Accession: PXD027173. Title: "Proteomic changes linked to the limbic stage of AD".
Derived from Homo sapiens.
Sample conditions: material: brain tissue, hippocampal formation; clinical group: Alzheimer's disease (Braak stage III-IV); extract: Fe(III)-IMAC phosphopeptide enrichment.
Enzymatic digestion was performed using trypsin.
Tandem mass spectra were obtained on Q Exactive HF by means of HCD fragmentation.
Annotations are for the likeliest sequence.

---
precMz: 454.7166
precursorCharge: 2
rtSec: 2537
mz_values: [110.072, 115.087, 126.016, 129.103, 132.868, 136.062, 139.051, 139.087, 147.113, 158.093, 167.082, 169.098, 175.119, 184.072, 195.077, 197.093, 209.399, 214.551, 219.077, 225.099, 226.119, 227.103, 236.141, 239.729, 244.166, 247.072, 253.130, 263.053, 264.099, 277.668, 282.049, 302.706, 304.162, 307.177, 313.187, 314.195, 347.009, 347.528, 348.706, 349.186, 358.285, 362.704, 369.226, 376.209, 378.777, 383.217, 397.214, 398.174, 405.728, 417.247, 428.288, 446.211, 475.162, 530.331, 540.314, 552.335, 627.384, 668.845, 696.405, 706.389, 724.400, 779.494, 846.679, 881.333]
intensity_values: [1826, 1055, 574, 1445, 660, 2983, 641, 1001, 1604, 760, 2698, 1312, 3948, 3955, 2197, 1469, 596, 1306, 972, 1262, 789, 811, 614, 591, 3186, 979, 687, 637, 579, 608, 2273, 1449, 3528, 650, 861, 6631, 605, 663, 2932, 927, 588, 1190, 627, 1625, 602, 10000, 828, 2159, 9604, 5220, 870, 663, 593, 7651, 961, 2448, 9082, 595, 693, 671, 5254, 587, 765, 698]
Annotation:
- y1 +R, 175.12
- y2 +E, 304.16
- y3 +L, 417.25
- y4 +L, 530.33
- y5 +P, 627.38
- y5^2, 314.20
- b2 +NS(+79.97), 282.05
- y1-NH3, 158.09
- y6-H3PO4, 696.41
- y6-H3PO4^2, 348.71
- b2-H3PO4, 184.07
- b4-NH3, 475.16
- precursor-H3PO4^2, 405.73
Candidate peptides: {"NS(+79.97)PLLER": "almost certain, 99%"}
PTMs: phosphorylation on S2 | Precursor mass error: +2.4 ppm | Matched intensity: 45% | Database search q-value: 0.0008 | Protein's organism: Homo sapiens | Precursor neutral mass: 907.419 Da | Order not shown by the fragments: N1-S2